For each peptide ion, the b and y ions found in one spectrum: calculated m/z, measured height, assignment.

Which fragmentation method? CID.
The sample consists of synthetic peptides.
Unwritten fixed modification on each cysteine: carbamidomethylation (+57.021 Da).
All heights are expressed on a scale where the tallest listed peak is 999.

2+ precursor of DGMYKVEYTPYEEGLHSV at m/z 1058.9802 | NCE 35
304.096 (10) <b3>
342.177 (50) <y3>
455.261 (10) <y4>
467.159 (60) <b4>
512.283 (80) <y5>
566.269 (10) <y10++>
595.254 (60) <b5>
641.325 (70) <y6>
694.323 (270) <b6>
761.857 (10) <y13++>
770.368 (70) <y7>
803.343 (20) <b13++>
823.365 (200) <b7>
825.904 (110) <y14++>
831.853 (20) <b14++>
888.395 (20) <b15++>
907.436 (120) <y15++>
933.431 (50) <y8>
956.925 (310) <b16++>
972.956 (60) <y16++>
986.429 (350) <b8>
1000.441 (340) <b17++>
1001.467 (609) <y17++>
1030.484 (999) <y9>
1087.476 (320) <b9>
1131.532 (440) <y10>
1184.529 (20) <b10>
1294.595 (350) <y11>
1347.593 (50) <b11>
1423.638 (450) <y12>
1476.635 (80) <b12>
1522.706 (320) <y13>
1605.678 (80) <b13>
1650.801 (60) <y14>
1662.699 (20) <b14>
1775.783 (160) <b15>

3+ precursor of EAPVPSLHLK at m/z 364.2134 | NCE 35
298.140 (999) <b3>
299.190 (20) <y5++>
397.208 (90) <b4>
445.777 (669) <y8++>
694.425 (20) <y6>

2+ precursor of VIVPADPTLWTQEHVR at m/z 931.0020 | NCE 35
411.246 (20) <y3>
540.289 (30) <y4>
595.345 (60) <b6>
633.833 (90) <y10++>
668.347 (20) <y5>
691.347 (40) <y11++>
726.865 (30) <y12++>
769.395 (60) <y6>
775.392 (999) <y13++>
824.926 (240) <y14++>
906.529 (30) <b9>
955.474 (70) <y7>
1068.558 (20) <y8>
1092.609 (10) <b10>
1266.659 (260) <y10>
1381.686 (30) <y11>
1549.776 (120) <y13>

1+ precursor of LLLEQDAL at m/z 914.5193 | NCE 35
340.259 (40) <b3>
446.225 (100) <y4>
469.302 (130) <b4>
575.267 (80) <y5>
597.361 (230) <b5>
688.351 (280) <y6>
712.388 (500) <b6>
783.425 (999) <b7>
801.435 (40) <y7>

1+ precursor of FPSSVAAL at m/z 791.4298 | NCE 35
245.128 (20) <b2>
274.176 (10) <y3>
332.160 (80) <b3>
373.245 (20) <y4>
419.193 (60) <b4>
460.277 (20) <y5>
518.261 (500) <b5>
547.309 (10) <y6>
589.298 (839) <b6>
644.361 (130) <y7>
660.335 (999) <b7>

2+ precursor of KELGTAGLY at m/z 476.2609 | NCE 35
182.081 (490) <y1>
214.629 (20) <b4++>
258.145 (20) <b2>
295.165 (50) <y2>
329.182 (20) <b7++>
352.187 (90) <y3>
371.229 (210) <b3>
385.724 (110) <b8++>
423.224 (100) <y4>
428.250 (20) <b4>
524.271 (20) <y5>
529.298 (130) <b5>
581.293 (100) <y6>
600.335 (110) <b6>
657.357 (120) <b7>
694.377 (70) <y7>
770.441 (999) <b8>

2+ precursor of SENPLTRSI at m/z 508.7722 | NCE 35
217.082 (320) <b2>
219.134 (110) <y2>
331.125 (160) <b3>
343.713 (60) <y6++>
375.235 (150) <y3>
399.709 (50) <b7++>
400.735 (729) <y7++>
428.178 (20) <b4>
443.225 (330) <b8++>
465.256 (20) <y8++>
476.283 (220) <y4>
541.262 (60) <b5>
589.367 (70) <y5>
642.309 (70) <b6>
686.420 (999) <y6>
798.410 (220) <b7>
800.462 (559) <y7>
885.442 (60) <b8>

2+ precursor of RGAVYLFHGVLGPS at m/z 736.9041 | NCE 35
260.124 (30) <y3>
373.208 (60) <y4>
384.235 (20) <b4>
407.216 (20) <y8++>
472.277 (20) <y5>
472.759 (190) <b8++>
501.269 (999) <b9++>
529.298 (40) <y6>
547.299 (40) <b5>
550.804 (709) <b10++>
607.346 (480) <b11++>
630.343 (40) <y12++>
635.856 (450) <b12++>
658.854 (30) <y13++>
660.383 (120) <b6>
666.357 (140) <y7>
684.383 (310) <b13++>
807.451 (260) <b7>
813.425 (60) <y8>
926.509 (30) <y9>
944.510 (270) <b8>
1001.532 (50) <b9>
1089.573 (20) <y10>
1100.600 (260) <b10>
1213.684 (110) <b11>
1270.705 (130) <b12>

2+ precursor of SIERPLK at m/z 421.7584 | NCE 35
147.113 (90) <y1>
201.123 (190) <b2>
260.197 (10) <y2>
321.700 (60) <y5++>
330.166 (30) <b3>
348.706 (10) <b6++>
357.250 (110) <y3>
378.242 (120) <y6++>
486.267 (120) <b4>
513.351 (270) <y4>
583.320 (90) <b5>
642.393 (999) <y5>
696.404 (390) <b6>